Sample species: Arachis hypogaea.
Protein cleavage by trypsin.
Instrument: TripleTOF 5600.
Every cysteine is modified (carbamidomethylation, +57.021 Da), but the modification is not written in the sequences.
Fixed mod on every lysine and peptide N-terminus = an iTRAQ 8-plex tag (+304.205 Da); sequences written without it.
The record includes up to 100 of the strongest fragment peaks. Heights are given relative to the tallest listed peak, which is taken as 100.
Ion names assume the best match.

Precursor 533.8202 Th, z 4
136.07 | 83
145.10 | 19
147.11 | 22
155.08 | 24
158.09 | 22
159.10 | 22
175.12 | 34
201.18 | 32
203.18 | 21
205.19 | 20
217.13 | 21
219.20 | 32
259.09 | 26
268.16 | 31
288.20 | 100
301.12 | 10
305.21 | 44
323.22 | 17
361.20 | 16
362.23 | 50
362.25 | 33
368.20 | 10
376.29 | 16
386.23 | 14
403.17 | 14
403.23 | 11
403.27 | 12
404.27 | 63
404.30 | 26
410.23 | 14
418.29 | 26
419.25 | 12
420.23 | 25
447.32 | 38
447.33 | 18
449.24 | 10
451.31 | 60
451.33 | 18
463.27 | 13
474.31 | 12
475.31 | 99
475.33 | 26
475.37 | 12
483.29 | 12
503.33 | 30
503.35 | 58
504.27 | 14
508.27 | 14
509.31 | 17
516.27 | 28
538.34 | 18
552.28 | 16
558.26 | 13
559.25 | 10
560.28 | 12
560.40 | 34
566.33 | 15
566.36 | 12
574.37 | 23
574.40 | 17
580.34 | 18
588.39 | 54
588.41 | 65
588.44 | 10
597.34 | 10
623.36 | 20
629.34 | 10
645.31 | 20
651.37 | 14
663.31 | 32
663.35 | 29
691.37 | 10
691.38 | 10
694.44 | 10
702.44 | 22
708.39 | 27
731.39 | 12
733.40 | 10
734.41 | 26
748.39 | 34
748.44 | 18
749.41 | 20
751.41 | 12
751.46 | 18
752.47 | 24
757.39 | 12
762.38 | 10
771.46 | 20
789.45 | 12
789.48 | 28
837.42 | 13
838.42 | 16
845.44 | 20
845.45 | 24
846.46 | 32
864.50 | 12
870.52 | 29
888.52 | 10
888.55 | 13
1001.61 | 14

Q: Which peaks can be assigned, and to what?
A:
m/z 451.31: y1
m/z 566.36: y2
m/z 623.36: y3
m/z 751.41: y4
m/z 864.50: y5
m/z 566.33: y8^2+
m/z 404.27: b1
m/z 503.35: b2
m/z 574.40: b3
m/z 702.44: b4
m/z 789.48: b5
m/z 888.55: b6
m/z 1001.61: b7
m/z 733.40: y4-H2O
m/z 734.41: y4-NH3
m/z 846.46: y5-H2O
m/z 509.31: y7-NH3^2+
m/z 771.46: b5-H2O
m/z 870.52: b6-H2O
m/z 376.29: a1
m/z 475.37: a2
m/z 268.16: int(LPG)
m/z 301.12: int(QGD)
m/z 305.21: tag ion

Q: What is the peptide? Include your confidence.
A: VVAQSVLPGILQGDK 99%
Probably co-isolated: GLIYPPFTDIR [z=3] - y1 175.12, y2 288.20, y3 403.23, b2 475.31, y4 504.27, y6 748.39, b4 751.46, y7 845.44